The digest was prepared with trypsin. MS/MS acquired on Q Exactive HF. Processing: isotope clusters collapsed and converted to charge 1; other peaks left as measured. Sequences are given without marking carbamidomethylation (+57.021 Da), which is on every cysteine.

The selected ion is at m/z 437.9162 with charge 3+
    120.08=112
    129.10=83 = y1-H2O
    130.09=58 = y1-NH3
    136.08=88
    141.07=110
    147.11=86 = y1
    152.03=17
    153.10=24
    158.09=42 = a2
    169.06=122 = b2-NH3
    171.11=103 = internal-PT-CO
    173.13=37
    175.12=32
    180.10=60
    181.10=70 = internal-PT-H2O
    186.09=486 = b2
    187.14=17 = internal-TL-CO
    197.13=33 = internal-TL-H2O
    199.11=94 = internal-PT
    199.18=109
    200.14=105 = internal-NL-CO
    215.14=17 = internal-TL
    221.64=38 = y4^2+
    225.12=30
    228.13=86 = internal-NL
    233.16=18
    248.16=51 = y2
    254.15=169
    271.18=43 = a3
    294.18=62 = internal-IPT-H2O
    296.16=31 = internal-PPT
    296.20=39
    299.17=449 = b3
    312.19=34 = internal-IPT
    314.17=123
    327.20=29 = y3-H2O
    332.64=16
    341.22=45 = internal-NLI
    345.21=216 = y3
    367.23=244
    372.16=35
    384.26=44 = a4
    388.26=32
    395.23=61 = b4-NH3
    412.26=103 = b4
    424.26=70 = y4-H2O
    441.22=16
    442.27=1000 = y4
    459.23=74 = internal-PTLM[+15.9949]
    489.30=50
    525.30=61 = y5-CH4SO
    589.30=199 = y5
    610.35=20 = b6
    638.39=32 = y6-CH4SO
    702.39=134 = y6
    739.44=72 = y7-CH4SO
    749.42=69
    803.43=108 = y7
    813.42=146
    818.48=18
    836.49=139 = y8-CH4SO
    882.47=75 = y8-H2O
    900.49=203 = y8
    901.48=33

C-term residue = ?
K, lysine.

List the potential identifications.
1. ANLIPTLM[+15.9949]PPTK, almost certain

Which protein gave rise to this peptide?
Nucleoporin POM33 (SMACR_00774, A0A8S8ZVA8), residues 135 to 146.

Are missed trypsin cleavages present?
None were missed.

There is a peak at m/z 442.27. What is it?
At m/z 442.27: y4, corresponding to the last 4 residues (PPTK), charge 1+.

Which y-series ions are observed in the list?
y1, y2, y3, y4, y5, y6, y7 and y8.